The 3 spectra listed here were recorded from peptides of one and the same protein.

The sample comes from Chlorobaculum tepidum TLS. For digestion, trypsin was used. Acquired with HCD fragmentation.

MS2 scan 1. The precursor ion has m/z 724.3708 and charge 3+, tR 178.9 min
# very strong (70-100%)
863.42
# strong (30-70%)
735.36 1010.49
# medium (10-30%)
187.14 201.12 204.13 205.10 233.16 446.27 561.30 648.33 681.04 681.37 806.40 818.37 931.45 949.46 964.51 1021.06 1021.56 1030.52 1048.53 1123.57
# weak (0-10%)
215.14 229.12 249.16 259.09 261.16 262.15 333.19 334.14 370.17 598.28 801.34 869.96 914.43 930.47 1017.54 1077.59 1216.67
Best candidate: SGTLDNFTIVIFGASSDLASR
Assignment confidence: 0.99
Other possibilities: -
Peaks accounted for: {"863.42": "y9", "1010.49": "y10", "735.36": "y7", "806.40": "y8", "446.27": "y4", "931.45": "b9-H2O", "648.33": "y6", "1123.57": "y11", "561.30": "y5", "1048.53": "b10", "233.16": "IF-CO internal", "818.37": "b8-H2O", "949.46": "b9", "1030.52": "b10-H2O", "205.10": "FG internal", "187.14": "TL-CO internal", "201.12": "LD-CO internal", "333.19": "y3", "261.16": "IF internal", "262.15": "y2", "215.14": "TL internal", "229.12": "LD internal"}

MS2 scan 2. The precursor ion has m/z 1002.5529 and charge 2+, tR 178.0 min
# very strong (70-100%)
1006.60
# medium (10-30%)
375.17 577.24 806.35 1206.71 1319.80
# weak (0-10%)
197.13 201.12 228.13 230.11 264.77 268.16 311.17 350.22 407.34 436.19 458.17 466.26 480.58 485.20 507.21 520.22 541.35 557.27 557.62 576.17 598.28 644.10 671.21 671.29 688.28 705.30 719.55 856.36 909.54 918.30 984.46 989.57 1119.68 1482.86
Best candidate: NLM(ox)FYLSIPPSLAPAVVR
Assignment confidence: 0.99
Other possibilities: -
Peaks accounted for: {"1006.60": "y10", "1206.71": "y12", "375.17": "b3", "1319.80": "y13", "989.57": "y10-NH3", "1119.68": "y11", "1482.86": "y14", "458.17": "M(ox)FY internal", "228.13": "b2", "541.35": "y5", "909.54": "y9", "268.16": "PAV internal", "201.12": "LS internal", "311.17": "b3-CH4SO", "466.26": "PPSLA internal"}

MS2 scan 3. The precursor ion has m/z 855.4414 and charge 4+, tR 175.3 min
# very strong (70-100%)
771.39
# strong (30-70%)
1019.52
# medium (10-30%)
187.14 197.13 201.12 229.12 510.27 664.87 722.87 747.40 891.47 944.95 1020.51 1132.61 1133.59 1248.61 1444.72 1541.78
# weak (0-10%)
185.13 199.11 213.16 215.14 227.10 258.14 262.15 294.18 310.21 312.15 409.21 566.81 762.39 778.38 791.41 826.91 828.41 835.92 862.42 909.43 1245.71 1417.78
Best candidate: DIIQNHGLQLLTAIAM(ox)EPPVDLSADSIRDEK
Assignment confidence: 0.99
Other possibilities: -
Peaks accounted for: {"771.39": "y14++", "1019.52": "b9", "1541.78": "y14", "1133.59": "y10", "201.12": "a2", "1132.61": "b10", "187.14": "LT-CO internal", "1444.72": "y13", "747.40": "y6", "1248.61": "y11", "229.12": "b2", "944.95": "y17++", "891.47": "b8", "510.27": "b9++", "664.87": "b12-H2O++", "197.13": "PV internal", "722.87": "y13++", "409.21": "PPVD internal", "566.81": "b10++", "1245.71": "b11", "199.11": "EP-CO internal", "312.15": "PVD internal", "826.91": "y15-H2O++", "215.14": "LT internal", "862.42": "y7", "294.18": "PPV internal", "778.38": "b7", "909.43": "y16++", "762.39": "y14-H2O++", "835.92": "y15++", "1417.78": "b13", "258.14": "y2-H2O", "185.13": "AI internal", "227.10": "EP internal"}

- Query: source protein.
  Glucose-6-phosphate 1-dehydrogenase (zwf, Q8KBB6).

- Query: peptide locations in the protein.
  SGTLDNFTIVIFGASSDLASR (2-22), NLMFYLSIPPSLAPAVVR (118-135), DIIQNHGLQLLTAIAMEPPVDLSADSIRDEK (246-276).

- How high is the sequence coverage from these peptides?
  70 of 479 residues, which is 15%.